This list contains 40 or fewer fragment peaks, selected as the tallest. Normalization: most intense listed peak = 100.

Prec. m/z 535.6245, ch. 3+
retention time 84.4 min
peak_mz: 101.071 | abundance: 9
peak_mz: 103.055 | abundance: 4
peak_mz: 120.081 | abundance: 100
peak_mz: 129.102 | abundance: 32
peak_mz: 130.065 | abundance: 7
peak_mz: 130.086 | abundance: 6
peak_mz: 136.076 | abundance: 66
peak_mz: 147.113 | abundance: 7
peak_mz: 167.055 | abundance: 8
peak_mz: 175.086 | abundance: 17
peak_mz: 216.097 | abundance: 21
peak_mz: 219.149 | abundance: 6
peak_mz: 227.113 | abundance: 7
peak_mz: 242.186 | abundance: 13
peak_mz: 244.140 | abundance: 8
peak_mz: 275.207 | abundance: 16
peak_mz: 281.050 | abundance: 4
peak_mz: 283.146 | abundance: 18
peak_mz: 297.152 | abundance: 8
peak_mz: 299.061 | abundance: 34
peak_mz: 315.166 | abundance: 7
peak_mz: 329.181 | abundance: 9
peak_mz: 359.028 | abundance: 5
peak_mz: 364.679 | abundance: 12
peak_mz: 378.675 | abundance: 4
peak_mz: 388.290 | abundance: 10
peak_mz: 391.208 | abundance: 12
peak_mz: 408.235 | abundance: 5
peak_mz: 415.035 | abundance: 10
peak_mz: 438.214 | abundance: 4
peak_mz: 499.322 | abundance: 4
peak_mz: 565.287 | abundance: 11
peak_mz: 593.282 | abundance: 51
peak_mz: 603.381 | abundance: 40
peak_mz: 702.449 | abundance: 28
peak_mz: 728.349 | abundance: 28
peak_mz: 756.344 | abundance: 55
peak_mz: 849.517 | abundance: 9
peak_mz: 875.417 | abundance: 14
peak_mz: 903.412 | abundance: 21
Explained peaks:
101.07 Imm-Q
120.08 Imm-F
129.10 y1-H2O+
130.09 y1-NH3+
136.08 Imm-Y
147.11 y1+
216.10 int(SQ)
227.11 b2-NH3+
242.19 int(LK)
244.14 b2+
275.21 y2+
315.17 int(VSQ)
329.18 int(SQL)
378.68 b5++
388.29 y3+
391.21 b3+
499.32 y4-NH3+
565.29 a4+
593.28 b4+
603.38 y5+
702.45 y6+
728.35 a5+
756.34 b5+
849.52 y7+
875.42 a6+
903.41 b6+
Putative IDs:
#1 SRFW(ox)YFVSQLKK	90%
Chemical formula: C78H113N19O18
Calculated monoisotopic mass: 1603.8511 Da
Matched intensity: 80%
Bond coverage: 9 of 11
Source protein: Large ribosomal subunit protein eL20 (RPL18A, Q02543)
Position in protein: 42-53
Observed mass: 1603.852 Da

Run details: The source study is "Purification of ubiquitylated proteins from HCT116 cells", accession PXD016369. The biological material was derived from Homo sapiens. The sample: strain: HCT116; material: cells; health: colon carcinoma; treatment: untreated; dose: 0 M; time: 0 min; extract: di-Gly peptide enrichment of TUBE-captured ubiquitylated proteins. Enzymatic digestion was performed using trypsin. Instrument used: Q Exactive.